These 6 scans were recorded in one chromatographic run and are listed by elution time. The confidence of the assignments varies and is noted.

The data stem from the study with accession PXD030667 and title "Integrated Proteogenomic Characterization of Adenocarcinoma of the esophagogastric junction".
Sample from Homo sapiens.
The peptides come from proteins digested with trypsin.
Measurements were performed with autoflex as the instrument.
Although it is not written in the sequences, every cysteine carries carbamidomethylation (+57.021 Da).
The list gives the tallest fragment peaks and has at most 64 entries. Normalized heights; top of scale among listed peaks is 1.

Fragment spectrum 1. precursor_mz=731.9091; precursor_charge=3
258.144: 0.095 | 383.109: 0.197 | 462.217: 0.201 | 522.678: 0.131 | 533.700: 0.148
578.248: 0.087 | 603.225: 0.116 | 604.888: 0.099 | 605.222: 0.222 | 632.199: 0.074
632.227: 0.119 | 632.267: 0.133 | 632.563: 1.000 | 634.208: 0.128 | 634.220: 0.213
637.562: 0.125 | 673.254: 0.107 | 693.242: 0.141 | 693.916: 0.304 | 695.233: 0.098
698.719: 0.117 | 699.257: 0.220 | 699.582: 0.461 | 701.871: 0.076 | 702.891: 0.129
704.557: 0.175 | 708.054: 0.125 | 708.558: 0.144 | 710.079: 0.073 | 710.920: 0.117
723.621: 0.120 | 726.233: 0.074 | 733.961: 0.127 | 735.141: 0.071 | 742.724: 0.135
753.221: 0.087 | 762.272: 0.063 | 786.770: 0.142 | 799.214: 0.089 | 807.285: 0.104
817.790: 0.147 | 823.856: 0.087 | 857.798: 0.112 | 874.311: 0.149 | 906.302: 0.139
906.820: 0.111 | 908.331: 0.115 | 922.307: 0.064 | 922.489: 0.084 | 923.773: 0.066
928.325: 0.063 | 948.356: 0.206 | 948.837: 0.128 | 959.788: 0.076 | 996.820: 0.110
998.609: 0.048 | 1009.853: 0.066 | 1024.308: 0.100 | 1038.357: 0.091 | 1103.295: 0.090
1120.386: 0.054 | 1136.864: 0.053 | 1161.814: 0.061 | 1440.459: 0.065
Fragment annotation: y2-H2O at 258.144, y4 at 462.217, y11(2+) at 634.208, precursor-H3PO4(3+) at 699.257, precursor-NH3(3+) at 726.233, b13-H2O(2+) at 742.724, b7 at 799.214, y7 at 807.285, y15(2+) at 857.798, y16(2+) at 906.302, y8 at 922.307, b17(2+) at 959.788, y17(2+) at 996.820, b18(2+) at 1024.308
Possible identities: {"SNT(ph)PM(ox)GDKDDDDDDDADEK": "75%", "S(ph)NTPM(ox)GDKDDDDDDDADEK": "15%"}
Too few site-determining ions to place the modification firmly.

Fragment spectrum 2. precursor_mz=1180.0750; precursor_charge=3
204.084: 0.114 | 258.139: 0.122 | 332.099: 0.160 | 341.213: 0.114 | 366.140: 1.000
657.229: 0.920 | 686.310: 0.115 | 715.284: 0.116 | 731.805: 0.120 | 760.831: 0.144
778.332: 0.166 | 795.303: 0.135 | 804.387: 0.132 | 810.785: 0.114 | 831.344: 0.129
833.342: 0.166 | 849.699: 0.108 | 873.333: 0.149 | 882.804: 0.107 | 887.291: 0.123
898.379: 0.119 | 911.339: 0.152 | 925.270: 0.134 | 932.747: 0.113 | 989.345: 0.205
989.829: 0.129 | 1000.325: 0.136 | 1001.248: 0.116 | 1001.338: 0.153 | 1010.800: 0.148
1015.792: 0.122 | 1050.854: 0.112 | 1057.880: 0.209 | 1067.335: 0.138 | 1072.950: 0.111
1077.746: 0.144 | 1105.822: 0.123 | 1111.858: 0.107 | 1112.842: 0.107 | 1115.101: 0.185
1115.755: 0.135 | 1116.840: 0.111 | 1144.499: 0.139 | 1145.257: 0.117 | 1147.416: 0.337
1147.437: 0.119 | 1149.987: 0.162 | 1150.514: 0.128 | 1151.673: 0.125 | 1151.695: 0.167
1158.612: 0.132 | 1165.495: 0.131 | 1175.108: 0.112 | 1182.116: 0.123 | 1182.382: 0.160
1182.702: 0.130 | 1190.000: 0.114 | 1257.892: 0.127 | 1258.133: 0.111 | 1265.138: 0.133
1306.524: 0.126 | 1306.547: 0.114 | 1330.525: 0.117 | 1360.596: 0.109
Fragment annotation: y3 at 341.213, y16(2+) at 989.829, y18(2+) at 1111.858, precursor-H3PO4(3+) at 1147.416
Possible identities: {"KEPDDSRDEDEDEDES(ph)S(ph)EEDSEDEEPPPK": "20%", "KEPDDSRDEDEDEDESS(ph)EEDS(ph)EDEEPPPK": "15%", "KEPDDSRDEDEDEDES(ph)SEEDS(ph)EDEEPPPK": "15%", "KEPDDS(ph)RDEDEDEDES(ph)SEEDSEDEEPPPK": "5%"}
Too few site-determining ions to place the modification firmly.

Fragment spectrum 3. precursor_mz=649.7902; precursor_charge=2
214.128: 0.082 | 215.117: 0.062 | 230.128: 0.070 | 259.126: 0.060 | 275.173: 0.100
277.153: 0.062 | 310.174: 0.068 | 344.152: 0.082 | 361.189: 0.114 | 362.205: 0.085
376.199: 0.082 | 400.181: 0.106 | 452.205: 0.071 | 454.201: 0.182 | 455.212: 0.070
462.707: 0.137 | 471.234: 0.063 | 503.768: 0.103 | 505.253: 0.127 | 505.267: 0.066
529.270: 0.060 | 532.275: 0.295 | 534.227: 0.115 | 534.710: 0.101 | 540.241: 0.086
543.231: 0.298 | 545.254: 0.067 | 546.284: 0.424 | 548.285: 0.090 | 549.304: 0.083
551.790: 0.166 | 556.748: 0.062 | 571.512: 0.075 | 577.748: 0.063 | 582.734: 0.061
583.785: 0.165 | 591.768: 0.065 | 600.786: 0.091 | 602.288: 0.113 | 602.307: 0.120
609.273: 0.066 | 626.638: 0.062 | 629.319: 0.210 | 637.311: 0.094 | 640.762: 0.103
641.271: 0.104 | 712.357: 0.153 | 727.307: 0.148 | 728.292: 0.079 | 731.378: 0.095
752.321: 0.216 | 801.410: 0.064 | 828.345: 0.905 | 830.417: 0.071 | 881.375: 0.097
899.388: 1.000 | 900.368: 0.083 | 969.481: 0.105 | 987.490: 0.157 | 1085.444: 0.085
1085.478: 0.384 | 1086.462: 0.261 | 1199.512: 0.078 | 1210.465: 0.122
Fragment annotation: y2 at 275.173, y3 at 362.205, internal PSSQ at 400.181, b4-NH3 at 454.201, b4 at 471.234, y5-NH3 at 529.270, y9-H2O(2+) at 534.227, y9(2+) at 543.231, y5 at 546.284, y6-H3PO4 at 629.319, precursor-NH3(2+) at 641.271, y6 at 727.307, y8-H3PO4 at 801.410, y7 at 828.345, y8-H2O at 881.375, y8 at 899.388, y9-H3PO4 at 987.490, y9 at 1085.478, y10 at 1199.512
Possible identities: {"VNWATT(ph)PSSQK": "98%"}
PTMs: phosphorylation on T6

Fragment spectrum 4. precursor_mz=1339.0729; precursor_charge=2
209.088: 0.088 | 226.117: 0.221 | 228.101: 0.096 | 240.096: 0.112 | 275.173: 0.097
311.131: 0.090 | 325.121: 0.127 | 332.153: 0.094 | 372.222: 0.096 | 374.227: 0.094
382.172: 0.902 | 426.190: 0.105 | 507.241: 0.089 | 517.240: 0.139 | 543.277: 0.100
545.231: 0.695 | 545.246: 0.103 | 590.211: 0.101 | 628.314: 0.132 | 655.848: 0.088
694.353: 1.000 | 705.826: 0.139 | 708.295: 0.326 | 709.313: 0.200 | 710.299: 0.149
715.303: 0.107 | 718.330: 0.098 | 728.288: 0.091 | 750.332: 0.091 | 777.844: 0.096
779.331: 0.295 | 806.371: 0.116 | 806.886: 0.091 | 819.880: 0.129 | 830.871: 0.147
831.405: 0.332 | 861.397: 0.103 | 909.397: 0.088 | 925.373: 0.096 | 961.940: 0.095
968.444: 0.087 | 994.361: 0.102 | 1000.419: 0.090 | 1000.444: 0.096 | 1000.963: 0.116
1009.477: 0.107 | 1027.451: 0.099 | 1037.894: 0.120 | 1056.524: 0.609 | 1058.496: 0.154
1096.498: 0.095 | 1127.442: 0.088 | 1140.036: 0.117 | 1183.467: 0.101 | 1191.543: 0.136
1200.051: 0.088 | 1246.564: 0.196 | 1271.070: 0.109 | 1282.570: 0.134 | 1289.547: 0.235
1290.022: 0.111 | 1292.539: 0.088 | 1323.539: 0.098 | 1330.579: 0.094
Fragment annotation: internal PQ at 226.117, b2-NH3 at 240.096, b3-NH3 at 311.131, y3 at 332.153, b4-NH3 at 382.172, b5-NH3 at 545.231, y7 at 694.353, b6-NH3 at 708.295, b7-NH3 at 779.331, y8 at 831.405, y19-H3PO4(2+) at 1009.477, y10 at 1056.524, b11-H3PO4 at 1191.543, precursor-NH3(2+) at 1330.579
Possible identities: {"QQAAYYAQTS(ph)PQGM(ox)PQHPPAPQGQ": "80%", "QQAAYYAQT(ph)SPQGM(ox)PQHPPAPQGQ": "10%"}
Too few site-determining ions to place the modification firmly.

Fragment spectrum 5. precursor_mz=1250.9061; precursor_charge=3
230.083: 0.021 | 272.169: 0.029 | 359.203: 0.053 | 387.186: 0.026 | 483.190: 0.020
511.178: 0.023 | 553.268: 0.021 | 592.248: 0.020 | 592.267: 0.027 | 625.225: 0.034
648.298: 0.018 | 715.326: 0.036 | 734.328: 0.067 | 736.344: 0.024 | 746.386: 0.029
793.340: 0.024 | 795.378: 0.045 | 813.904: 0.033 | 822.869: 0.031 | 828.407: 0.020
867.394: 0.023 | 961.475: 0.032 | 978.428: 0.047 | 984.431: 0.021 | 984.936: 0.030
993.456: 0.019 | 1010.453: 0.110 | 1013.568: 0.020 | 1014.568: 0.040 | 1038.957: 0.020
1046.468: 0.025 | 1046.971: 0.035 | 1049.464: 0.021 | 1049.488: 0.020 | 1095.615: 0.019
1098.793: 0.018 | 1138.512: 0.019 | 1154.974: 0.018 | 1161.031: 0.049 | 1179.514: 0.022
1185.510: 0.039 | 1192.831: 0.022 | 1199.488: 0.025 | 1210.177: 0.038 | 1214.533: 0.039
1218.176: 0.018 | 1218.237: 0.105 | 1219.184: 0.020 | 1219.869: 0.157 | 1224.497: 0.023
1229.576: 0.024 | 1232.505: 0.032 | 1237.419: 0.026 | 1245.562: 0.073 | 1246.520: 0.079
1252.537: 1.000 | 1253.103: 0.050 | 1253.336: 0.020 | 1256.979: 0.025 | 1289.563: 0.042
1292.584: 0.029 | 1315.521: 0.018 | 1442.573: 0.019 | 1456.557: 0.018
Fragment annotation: y2 at 272.169, y3 at 359.203, b3 at 387.186, b5-H2O at 553.268, b6 at 734.328, y15(2+) at 813.904, y18-H3PO4(2+) at 961.475, b8 at 978.428, y18(2+) at 1010.453, y9 at 1013.568, precursor-H3PO4(3+) at 1218.237
Possible identities: {"EKEPSYPM(ox)PVQETQAPES(ph)PGENSEQALQTLSPR": "80%", "EKEPSYPM(ox)PVQETQAPESPGENS(ph)EQALQTLSPR": "5%"}
Too few site-determining ions to place the modification firmly.

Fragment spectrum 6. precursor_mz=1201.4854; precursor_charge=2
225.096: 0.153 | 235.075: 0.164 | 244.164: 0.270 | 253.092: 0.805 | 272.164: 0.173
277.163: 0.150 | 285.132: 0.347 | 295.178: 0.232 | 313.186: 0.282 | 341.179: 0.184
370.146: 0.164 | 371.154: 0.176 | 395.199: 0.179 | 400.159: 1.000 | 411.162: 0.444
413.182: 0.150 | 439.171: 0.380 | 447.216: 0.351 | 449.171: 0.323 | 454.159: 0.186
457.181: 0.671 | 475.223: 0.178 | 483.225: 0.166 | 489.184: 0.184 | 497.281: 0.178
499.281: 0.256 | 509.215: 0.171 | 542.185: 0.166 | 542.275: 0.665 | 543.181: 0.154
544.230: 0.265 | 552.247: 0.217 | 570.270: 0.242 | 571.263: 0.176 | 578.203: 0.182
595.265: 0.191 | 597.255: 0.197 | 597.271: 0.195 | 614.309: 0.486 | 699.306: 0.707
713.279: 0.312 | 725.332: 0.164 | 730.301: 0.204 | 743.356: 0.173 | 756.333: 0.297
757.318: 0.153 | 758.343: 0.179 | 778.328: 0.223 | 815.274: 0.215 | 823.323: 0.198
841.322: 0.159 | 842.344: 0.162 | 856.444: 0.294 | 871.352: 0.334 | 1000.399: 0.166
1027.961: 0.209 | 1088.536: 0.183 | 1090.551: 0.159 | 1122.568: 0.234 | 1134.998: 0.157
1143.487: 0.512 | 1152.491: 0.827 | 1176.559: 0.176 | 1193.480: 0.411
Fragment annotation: a2 at 225.096, y2 at 244.164, b2 at 253.092, internal HF at 285.132, y3-H3PO4 at 313.186, b3 at 400.159, y3 at 411.162, b4-H2O at 439.171, internal ESTM at 449.171, b4 at 457.181, internal TMLE at 475.223, y5-H3PO4 at 499.281, b5-H2O at 552.247, b5 at 570.270, y5 at 597.271, y6-H3PO4 at 614.309, b6 at 699.306, y7-H3PO4 at 743.356, b7 at 756.333, y7-H2O at 823.323, y7 at 841.322, y8-H3PO4 at 856.444, b8 at 871.352, b9 at 1000.399, y10-H3PO4 at 1088.536, precursor-H3PO4(2+) at 1152.491
Possible identities: {"DHFGLEGDEESTMLEDSVS(ph)PK": "98%"}
PTMs: phosphorylation on S19